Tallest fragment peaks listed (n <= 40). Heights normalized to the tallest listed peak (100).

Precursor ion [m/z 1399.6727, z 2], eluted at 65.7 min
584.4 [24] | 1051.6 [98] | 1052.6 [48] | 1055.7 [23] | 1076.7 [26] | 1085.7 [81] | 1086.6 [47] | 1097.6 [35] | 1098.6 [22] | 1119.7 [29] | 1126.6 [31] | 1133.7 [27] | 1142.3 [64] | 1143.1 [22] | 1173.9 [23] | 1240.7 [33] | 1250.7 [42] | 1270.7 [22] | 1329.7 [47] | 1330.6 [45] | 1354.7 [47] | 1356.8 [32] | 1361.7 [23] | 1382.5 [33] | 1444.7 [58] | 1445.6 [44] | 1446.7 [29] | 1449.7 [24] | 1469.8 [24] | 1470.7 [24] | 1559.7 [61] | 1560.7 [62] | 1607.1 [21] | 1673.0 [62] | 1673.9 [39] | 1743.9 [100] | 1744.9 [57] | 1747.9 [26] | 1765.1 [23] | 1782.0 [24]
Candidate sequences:
1. LWSEIPSEIAIDDYDSSGTSKDEIK: probable, 90%
Monoisotopic mass: 2797.3182 Da
Mass error: +4.5 ppm
Explained intensity: 60%
Backbone bonds with an ion: 8 of 24
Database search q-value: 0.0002
Species: Mus musculus
Neutral mass: 2797.331 Da
Interpreted peaks: 1743.9 y16; 1051.6 y10; 1085.7 y20++; 1142.3 y21++; 1560.7 y14 isotope; 1559.7 y14; 1444.7 y13; 1744.9 y16 isotope; 1052.6 y10 isotope; 1354.7 b12; 1329.7 y12; 1330.6 y12 isotope; 1445.6 y13 isotope; 1126.6 b10; 1747.9 b15; 1076.7 y20-H2O++; 1469.8 b13; 1470.7 b13 isotope; 1055.7 b9

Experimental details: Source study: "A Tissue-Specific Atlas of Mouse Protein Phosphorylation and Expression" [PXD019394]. Biological source: Mus musculus. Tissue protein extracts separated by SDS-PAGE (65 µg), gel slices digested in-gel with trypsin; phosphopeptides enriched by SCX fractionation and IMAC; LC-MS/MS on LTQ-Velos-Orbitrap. Sample conditions: run type: fraction series; material: brain; extract: whole proteome, in-gel tryptic digest; fraction: 2. Protease: trypsin. Fragmentation used: CID. Low-resolution MS/MS; allow 0.5 m/z on fragment masses.